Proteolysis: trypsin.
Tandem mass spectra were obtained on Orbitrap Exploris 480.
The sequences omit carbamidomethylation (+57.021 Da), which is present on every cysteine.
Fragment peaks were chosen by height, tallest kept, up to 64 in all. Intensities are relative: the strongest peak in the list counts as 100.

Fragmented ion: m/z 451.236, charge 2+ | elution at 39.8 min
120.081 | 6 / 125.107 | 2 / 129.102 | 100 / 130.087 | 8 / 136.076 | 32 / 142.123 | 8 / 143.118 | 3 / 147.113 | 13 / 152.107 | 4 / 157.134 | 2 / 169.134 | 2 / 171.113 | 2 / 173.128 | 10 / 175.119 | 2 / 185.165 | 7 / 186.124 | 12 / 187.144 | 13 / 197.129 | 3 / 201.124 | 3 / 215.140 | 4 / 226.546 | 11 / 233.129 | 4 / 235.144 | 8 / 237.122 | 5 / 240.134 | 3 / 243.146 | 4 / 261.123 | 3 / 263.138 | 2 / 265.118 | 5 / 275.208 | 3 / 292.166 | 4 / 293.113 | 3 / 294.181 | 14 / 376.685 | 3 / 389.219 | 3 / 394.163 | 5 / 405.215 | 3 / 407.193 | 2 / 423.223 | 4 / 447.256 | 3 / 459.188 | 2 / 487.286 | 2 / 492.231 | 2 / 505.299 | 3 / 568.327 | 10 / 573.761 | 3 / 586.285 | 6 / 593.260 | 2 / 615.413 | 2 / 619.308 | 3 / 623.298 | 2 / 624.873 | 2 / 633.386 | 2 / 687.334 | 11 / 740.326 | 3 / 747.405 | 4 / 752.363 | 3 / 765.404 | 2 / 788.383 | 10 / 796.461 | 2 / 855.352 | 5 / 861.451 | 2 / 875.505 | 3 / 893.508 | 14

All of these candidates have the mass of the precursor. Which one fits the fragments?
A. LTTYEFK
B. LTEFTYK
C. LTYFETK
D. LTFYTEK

Which one? A, LTTYEFK.

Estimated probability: 0.99
Annotation: Imm-F = 120.081, y1-H2O = 129.102, y1-NH3 = 130.087, Imm-Y = 136.076, y1 = 147.113, a2 = 187.144, b2-H2O = 197.129, b2 = 215.140, y2 = 294.181, int. TYE = 394.163, y3-H2O = 405.215, y3 = 423.223, y4 = 586.285, y5 = 687.334, y6 = 788.383